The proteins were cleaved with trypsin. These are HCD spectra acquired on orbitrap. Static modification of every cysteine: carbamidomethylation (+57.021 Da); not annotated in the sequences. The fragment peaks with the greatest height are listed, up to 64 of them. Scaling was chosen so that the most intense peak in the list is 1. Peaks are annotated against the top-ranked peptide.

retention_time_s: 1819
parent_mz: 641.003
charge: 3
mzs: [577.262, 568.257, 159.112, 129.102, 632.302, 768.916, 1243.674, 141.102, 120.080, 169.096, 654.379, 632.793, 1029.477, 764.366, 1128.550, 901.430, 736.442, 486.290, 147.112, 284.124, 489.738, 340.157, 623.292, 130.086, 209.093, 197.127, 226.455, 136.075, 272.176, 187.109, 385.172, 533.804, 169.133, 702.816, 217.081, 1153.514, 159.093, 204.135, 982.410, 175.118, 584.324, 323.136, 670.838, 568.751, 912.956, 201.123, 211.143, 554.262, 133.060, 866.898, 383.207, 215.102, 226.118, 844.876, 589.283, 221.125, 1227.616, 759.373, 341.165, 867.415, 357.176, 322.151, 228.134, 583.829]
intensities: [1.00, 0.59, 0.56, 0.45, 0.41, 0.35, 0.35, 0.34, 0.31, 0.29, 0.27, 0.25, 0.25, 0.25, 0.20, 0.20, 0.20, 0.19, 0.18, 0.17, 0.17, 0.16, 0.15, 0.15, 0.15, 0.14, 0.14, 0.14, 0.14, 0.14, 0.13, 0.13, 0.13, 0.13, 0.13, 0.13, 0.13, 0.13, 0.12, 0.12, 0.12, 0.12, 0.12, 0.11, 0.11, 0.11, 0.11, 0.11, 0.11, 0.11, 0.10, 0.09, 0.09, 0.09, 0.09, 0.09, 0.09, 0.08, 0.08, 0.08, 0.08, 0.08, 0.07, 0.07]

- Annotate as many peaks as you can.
  - a2, 141.10
- b2, 169.10
- y1, 175.12
- b3, 284.12
- a4, 357.18
- b4, 385.17
- y7, 764.37
- y14²⁺, 768.92
- y8, 901.43
- y9, 1029.48
- y10, 1128.55
- y11, 1227.62

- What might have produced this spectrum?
  PADTPVLVVQHGTTMAQR [99%]

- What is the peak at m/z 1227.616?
  For m/z 1227.616, the assignment is y11: the last 11 residues (VVQHGTTMAQR), charge 1+.

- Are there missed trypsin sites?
  None were missed.

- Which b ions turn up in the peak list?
  b2, b3 and b4.